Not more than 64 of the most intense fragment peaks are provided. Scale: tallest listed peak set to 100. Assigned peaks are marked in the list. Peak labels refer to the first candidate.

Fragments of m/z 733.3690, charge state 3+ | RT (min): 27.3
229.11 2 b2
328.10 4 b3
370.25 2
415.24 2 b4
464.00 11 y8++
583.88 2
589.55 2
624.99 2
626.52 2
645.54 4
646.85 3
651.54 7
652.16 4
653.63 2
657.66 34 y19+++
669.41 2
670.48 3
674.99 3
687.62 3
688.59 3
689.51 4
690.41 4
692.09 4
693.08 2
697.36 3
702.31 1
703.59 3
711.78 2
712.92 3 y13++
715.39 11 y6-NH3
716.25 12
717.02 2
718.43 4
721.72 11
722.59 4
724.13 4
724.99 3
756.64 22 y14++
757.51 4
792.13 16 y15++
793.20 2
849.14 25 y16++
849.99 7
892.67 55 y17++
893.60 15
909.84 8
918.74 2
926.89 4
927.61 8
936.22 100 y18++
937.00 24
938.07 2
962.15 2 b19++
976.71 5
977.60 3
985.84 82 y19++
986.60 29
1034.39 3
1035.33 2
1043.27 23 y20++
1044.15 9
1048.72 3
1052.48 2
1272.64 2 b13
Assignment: IDVSSNASQAEAVPPQKAEEK, 0.99
PTMs: none
Calculated monoisotopic mass: 2197.0863 Da
Precursor error: -0.5 ppm
Matched intensity: 63%
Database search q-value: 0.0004
Stretches of unproven order: Q9-V13, P14-E19, E20-K21

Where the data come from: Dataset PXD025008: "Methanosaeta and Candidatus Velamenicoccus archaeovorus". Conditions of this sample: run type: fraction series; organism: Methanosaeta and Candidatus Velamenicoccus archaeovorus (enrichment culture); material: cells; medium: methanogenic medium with limonene as carbon source; fraction: gel slice 01. Protease for the digest: trypsin. The instrument was LTQ Orbitrap Velos, and the fragmentation method was CID. The fragment scans are low resolution (about ±0.5 m/z).